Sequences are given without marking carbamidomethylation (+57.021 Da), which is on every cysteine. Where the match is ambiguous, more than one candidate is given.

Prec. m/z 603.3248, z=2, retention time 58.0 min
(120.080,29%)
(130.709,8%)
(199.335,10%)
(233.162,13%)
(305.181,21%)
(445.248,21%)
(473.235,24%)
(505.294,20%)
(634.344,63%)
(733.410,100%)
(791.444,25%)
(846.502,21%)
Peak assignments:
- y3, 305.181
- y5, 505.294
- y6, 634.344
- y7, 733.410
- y8, 846.502
- b4, 473.235
- a4, 445.248
- imm. F, 120.080
ID: [-17.0265]-QTFIVETVASK
Confidence in the match: confident, 99%
Molecular formula: C55H88N12O18 | Monoisotopic mass: 1204.6340 Da | Bonds covered: 5 of 10 | Order not shown by the fragments: Q1-F3, T7-V8, A9-K11

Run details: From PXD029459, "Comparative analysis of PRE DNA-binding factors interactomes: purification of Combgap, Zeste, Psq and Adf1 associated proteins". The biological material was derived from Drosophila melanogaster. S2 nuclear extract immunoprecipitated with antibody-coupled protein A Sepharose, SDS elution, TCA precipitation, SDC reduction/alkylation, trypsin digestion, SDB-RPS StageTip cleanup; nanoLC C18 reverse phase, Orbitrap Fusion Lumos, DDA with HCD. Experimental condition: strain: S2 cells; material: nuclear extract; extract: immunoprecipitation eluate. Protease used: trypsin. Instrument of acquisition: Orbitrap Fusion Lumos.